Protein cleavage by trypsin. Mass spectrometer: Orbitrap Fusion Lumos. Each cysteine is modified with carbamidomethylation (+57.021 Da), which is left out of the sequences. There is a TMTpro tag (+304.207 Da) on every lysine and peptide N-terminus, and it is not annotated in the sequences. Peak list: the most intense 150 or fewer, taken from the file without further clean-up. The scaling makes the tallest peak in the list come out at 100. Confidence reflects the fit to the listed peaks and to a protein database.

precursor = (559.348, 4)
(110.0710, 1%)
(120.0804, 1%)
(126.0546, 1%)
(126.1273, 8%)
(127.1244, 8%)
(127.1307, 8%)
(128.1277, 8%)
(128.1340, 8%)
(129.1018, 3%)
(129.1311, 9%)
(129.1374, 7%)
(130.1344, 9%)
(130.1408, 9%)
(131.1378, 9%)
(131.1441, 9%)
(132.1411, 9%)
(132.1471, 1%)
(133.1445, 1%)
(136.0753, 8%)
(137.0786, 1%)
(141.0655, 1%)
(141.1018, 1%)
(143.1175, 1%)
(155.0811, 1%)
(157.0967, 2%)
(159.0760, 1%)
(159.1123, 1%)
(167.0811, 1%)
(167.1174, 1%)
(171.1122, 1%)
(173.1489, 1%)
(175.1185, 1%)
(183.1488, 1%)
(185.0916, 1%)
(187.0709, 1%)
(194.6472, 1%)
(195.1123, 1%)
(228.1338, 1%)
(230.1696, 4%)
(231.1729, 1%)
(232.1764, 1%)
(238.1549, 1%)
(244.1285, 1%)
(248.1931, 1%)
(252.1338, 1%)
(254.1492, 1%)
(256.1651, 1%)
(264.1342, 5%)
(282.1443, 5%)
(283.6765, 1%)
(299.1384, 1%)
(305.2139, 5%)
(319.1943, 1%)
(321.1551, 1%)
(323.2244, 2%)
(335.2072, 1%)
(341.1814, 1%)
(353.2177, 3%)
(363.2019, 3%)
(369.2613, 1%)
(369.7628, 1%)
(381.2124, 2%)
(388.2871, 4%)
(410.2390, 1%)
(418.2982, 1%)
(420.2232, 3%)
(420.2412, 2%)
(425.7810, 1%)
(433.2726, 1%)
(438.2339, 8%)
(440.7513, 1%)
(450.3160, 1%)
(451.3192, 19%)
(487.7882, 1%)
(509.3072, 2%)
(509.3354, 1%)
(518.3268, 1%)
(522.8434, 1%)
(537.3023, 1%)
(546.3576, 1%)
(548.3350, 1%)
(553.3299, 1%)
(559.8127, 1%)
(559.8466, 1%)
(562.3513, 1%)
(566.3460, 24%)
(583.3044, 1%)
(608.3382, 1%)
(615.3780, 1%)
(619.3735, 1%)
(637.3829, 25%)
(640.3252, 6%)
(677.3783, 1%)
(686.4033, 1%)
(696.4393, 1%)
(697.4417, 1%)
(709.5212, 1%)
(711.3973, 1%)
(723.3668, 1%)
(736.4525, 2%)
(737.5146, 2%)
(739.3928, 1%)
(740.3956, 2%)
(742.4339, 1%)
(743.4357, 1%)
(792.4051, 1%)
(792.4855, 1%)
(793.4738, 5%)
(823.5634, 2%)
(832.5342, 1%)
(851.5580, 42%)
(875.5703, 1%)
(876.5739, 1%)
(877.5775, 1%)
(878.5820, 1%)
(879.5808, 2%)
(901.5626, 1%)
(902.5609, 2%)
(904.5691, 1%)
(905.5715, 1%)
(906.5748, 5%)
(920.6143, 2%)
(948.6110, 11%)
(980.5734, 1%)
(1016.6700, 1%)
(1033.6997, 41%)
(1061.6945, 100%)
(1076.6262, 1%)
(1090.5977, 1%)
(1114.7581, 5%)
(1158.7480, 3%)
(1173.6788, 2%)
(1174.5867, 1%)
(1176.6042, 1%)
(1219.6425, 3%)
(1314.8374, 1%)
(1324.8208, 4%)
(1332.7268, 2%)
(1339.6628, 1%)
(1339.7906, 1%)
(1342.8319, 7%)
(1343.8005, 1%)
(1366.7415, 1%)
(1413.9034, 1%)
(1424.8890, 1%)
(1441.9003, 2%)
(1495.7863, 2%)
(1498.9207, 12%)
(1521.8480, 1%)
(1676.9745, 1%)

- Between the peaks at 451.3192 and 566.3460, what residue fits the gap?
  The interval measures 115.0268 and matches aspartate (D), residue mass 115.0269.

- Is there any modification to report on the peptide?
  No.

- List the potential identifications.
  1) KNPLPPSVGVADK - confident

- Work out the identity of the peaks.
  reporter ion (126.1273), reporter ion (127.1244), reporter ion (127.1307), reporter ion (128.1277), reporter ion (128.1340), int(VG-CO) (129.1018), reporter ion (129.1311), reporter ion (129.1374), reporter ion (130.1344), reporter ion (130.1408), reporter ion (131.1378), reporter ion (131.1441), reporter ion (132.1411), reporter ion (132.1471), reporter ion (133.1445), int(VA-CO) (143.1175), int(VG) (157.0967), int(AD-CO) (159.0760), int(PS-H2O) (167.0811), int(PP-CO) (167.1174), int(VA) (171.1122), int(PS) (185.0916), int(AD) (187.0709), int(PP) (195.1123), int(GVA) (228.1338), int(SVG) (244.1285), int(VGV) (256.1651), int(PPS-H2O) (264.1342), int(PPS) (282.1443), y2^2 (283.6765), cleaved tag (305.2139), y3^2 (319.1943), int(PSVG) (341.1814), b1^2 (369.2613), int(PPSV) (381.2124), int(PPSVG) (438.2339), y1 (451.3192), int(PPSVGV) (537.3023), y2-H2O (548.3350), y2 (566.3460), y3-H2O (619.3735), y3 (637.3829), a1 (709.5212), y4 (736.4525), b1 (737.5146), y5 (793.4738), a2 (823.5634), b2 (851.5580), a3 (920.6143), b3 (948.6110), a4 (1033.6997), b4 (1061.6945), y8 (1076.6262), b5 (1158.7480), y9 (1173.6788), a7 (1314.8374), b7-H2O (1324.8208), b7 (1342.8319), a8 (1413.9034), b8 (1441.9003), b9 (1498.9207)

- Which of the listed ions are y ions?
  y1, y2, y3, y4, y5, y8 and y9.